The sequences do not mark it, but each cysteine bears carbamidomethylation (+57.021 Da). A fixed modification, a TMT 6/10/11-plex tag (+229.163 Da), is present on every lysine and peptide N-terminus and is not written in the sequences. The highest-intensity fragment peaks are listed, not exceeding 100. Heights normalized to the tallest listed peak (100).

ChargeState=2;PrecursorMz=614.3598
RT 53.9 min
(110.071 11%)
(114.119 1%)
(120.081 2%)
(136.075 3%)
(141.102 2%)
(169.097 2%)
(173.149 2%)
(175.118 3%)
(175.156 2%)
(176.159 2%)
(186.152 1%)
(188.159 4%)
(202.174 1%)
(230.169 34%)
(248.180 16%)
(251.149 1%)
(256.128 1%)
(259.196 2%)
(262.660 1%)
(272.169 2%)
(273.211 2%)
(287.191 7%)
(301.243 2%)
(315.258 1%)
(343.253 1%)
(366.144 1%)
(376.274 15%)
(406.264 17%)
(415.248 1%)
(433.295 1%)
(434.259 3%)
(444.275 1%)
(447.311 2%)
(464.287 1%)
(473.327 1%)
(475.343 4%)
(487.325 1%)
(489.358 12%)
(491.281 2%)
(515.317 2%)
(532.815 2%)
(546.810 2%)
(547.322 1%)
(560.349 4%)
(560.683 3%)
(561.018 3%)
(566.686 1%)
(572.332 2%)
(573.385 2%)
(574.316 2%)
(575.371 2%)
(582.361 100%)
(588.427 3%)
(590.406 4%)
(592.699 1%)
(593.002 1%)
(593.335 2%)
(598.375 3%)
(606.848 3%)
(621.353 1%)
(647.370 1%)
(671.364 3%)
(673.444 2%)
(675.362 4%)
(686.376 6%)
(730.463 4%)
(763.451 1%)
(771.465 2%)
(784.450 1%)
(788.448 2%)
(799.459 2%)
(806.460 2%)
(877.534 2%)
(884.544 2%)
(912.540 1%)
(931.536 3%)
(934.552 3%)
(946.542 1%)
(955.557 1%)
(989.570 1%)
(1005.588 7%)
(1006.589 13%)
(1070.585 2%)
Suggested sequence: GFGM(ox)TLK
Estimated confidence: 0.99
Alternatives: n/a
Calculated monoisotopic mass: 1226.7099 Da | Matched intensity: 57% | Bonds covered: 6 of 6 | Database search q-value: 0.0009 | Precursor neutral mass: 1226.705 Da | Order taken from the database: none
Fragment assignments: y1 376.274 | y2 489.358 | y3 590.406 | b1 287.191 | b2 434.259 | b3 491.281 | y3-NH3 573.385 | y4-CH4SO 673.444 | y5-CH4SO 730.463 | y6-CH4SO 877.534 | b4-CH4SO 574.316 | b5-CH4SO 675.362 | b6-CH4SO 788.448 | a1 259.196 | a2 406.264 | precursor-CH4SO 2+ 582.361 | Imm-F 120.081 | cleaved tag 230.169

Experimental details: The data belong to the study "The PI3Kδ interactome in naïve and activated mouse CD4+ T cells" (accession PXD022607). Origin (species): Mus musculus. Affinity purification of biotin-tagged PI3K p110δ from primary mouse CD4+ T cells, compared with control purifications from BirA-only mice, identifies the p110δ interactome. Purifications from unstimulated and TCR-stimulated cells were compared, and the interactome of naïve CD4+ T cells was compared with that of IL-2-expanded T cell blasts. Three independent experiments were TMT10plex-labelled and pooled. Experimental condition: material: CD4+ T cell blasts; extract: streptavidin affinity purification; mixed: p110δ-AviTag vs control pull-down, unstimulated vs TCR-stimulated. Proteolysis was carried out with trypsin. Spectra from Q Exactive Plus, fragmentation method HCD.